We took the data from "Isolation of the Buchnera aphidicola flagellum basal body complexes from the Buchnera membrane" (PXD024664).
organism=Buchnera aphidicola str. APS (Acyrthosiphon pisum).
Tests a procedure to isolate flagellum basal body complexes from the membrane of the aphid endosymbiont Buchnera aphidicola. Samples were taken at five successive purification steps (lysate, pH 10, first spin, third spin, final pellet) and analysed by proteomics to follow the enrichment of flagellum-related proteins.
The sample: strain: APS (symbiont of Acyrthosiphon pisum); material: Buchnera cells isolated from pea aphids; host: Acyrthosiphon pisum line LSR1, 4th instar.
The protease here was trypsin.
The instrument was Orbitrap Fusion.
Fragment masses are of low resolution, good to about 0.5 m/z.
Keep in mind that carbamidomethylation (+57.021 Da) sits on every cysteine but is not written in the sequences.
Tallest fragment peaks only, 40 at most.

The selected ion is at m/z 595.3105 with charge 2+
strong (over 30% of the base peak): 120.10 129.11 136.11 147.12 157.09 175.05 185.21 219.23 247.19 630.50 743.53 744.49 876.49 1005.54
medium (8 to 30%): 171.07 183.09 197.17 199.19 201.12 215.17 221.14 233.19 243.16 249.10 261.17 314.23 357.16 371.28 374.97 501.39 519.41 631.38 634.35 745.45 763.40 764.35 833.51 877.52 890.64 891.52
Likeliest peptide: ALEIEDMQLK
Match probability: 99%
Alternative assignments: n/a
Modifications: none; Chemical formula: C51H88N12O18S; Error: +0.4 ppm; Explained intensity: 33%; Cleavages seen: 6 of 9; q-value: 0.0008; Measured neutral mass: 1188.606 Da
Fragment annotation: {"147.12": "y1", "519.41": "y4", "634.35": "y5", "763.40": "y6", "876.49": "y7", "1005.54": "y8", "185.21": "b2", "314.23": "b3", "129.11": "y1-H2O", "243.16": "y2-NH3", "371.28": "y3-NH3", "501.39": "y4-H2O", "157.09": "a2", "764.35": "y6 isotope", "877.52": "y7 isotope"}